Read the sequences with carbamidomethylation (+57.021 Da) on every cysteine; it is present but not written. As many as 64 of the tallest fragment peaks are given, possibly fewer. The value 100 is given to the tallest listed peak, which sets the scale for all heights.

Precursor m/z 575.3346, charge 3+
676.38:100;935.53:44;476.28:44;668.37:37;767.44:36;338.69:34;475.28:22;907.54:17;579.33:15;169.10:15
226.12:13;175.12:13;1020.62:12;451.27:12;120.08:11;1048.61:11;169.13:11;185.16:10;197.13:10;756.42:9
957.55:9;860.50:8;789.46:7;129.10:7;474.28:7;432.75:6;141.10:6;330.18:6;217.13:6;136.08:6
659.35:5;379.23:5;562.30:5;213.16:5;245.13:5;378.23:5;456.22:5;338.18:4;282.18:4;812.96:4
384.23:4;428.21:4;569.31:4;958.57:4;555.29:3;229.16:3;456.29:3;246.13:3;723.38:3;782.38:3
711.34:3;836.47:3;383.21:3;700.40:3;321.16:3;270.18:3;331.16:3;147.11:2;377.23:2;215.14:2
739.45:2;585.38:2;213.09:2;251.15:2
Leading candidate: VLSRPDVPALPQIYR
Match confidence: very strong
Other contenders: none in contention
Modifications: none
Formula: C79H130N22O21
Theoretical neutral mass: 1722.9781 Da
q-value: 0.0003
Measured neutral mass: 1722.982 Da
Assigned peaks: 136.08 = immonium Y, 141.10 = int(PA-CO), 169.10 = int(PA), 169.13 = int(VP-CO), 175.12 = y1, 185.16 = a2, 197.13 = int(VP), 213.09 = int(PD), 213.16 = b2, 226.12 = int(PQ), 282.18 = b3-H2O, 321.16 = y2-NH3, 330.18 = y5-NH3++, 338.18 = y2, 338.69 = y5++, 379.23 = int(PALP), 384.23 = b7++, 432.75 = b8++, 451.27 = y3, 456.22 = int(SRPD), 456.29 = b4, 562.30 = y4-NH3, 579.33 = y4, 659.35 = y5-NH3, 668.37 = b6, 676.38 = y5, 739.45 = a7, 756.42 = y13++, 767.44 = b7, 789.46 = y6, 812.96 = y14++, 860.50 = y7, 907.54 = a9, 935.53 = b9, 957.55 = y8, 1020.62 = a10, 1048.61 = b10

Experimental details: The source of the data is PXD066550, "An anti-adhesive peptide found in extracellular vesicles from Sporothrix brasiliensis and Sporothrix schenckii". Organism(s): Sporothrix sp. Digestion of the proteins employed trypsin. Instrument and fragmentation method: Orbitrap Exploris 480, HCD.